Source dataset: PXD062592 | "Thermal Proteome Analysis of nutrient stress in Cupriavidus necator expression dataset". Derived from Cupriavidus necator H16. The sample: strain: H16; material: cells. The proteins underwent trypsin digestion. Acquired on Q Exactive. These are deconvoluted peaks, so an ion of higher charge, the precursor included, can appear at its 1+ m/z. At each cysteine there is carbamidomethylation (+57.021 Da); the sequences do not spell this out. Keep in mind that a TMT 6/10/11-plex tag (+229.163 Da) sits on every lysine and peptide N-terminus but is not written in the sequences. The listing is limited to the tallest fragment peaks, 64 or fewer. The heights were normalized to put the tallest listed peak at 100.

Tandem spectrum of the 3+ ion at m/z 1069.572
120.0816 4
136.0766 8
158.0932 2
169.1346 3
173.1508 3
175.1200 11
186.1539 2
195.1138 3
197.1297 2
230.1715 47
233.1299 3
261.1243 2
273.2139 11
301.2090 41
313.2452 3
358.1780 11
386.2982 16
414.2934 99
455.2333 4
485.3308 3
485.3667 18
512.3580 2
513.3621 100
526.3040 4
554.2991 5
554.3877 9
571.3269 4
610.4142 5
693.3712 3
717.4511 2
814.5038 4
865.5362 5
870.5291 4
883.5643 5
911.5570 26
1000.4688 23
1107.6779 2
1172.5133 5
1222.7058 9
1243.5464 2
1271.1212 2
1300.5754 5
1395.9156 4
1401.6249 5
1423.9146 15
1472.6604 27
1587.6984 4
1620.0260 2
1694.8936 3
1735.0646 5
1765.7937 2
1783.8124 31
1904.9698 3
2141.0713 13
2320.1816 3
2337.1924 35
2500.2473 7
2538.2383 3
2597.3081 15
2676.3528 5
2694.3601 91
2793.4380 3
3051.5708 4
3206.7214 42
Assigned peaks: 120.0816 [immonium F] | 136.0766 [immonium Y] | 158.0932 [y1-NH3] | 169.1346 [VP-CO internal] | 175.1200 [y1] | 195.1138 [PP internal] | 197.1297 [VP internal] | 230.1715 [cleaved tag] | 233.1299 [PY-CO internal] | 261.1243 [PY internal] | 273.2139 [a1] | 301.2090 [b1] | 358.1780 [PPY internal] | 386.2982 [a2] | 414.2934 [b2] | 455.2333 [PPYP internal] | 485.3667 [a3] | 513.3621 [b3] | 554.2991 [PPYPV internal] | 554.3877 [PVK internal] | 610.4142 [b4] | 693.3712 [y7] | 717.4511 [YPVK internal] | 814.5038 [PYPVK internal] | 865.5362 [PVKPVD internal] | 870.5291 [b6] | 911.5570 [PPYPVK internal] | 1000.4688 [y9] | 1172.5133 [y11] | 1243.5464 [y12] | 1300.5754 [y13] | 1395.9156 [a9] | 1401.6249 [y14] | 1423.9146 [b9] | 1472.6604 [y15] | 1587.6984 [y16] | 1620.0260 [b11] | 1735.0646 [b12] | 1765.7937 [y18-H2O] | 1783.8124 [y18] | 2141.0713 [y19] | 2320.1816 [y21-NH3] | 2337.1924 [y21] | 2500.2473 [y22] | 2597.3081 [y23] | 2676.3528 [y24-H2O] | 2694.3601 [y24] | 2793.4380 [y25] | 3206.7214 [precursor]
ID: ALVPPYPVKPVDATGAGDCFGGSFVAR
Confidence in the match: 99%
Modifications: only the fixed ones
Share of listed intensity explained: 94%
Protein: 2-Keto-3-deoxygluconate kinase (kdgK, Q0K1X2)